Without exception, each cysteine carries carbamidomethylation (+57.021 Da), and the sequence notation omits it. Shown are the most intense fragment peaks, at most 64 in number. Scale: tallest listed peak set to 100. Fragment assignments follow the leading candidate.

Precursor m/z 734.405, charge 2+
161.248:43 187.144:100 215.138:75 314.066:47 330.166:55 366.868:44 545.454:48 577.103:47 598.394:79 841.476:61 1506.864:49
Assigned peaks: 187.144 [a2], 215.138 [b2], 330.166 [b3], 598.394 [y6], 841.476 [y9]
Call: TLDSPIAGDPVALAK [0.90]
Mods: none; Formula: C65H110N16O22; Calculated mass: 1466.7981 Da; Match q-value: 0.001; Protein match: Flagellar hook-associated protein FlgL (flgL, A0A9X3R8Q9); Taxon: Alcaligenes xylosoxydans; Precursor neutral mass: 1466.795 Da

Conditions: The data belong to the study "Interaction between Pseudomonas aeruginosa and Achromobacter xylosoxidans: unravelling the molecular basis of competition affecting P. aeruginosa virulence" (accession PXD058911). Species listed for the study: Pseudomonas aeruginosa and Achromobacter xylosoxidans. enzyme=trypsin. The instrument was Q Exactive HF.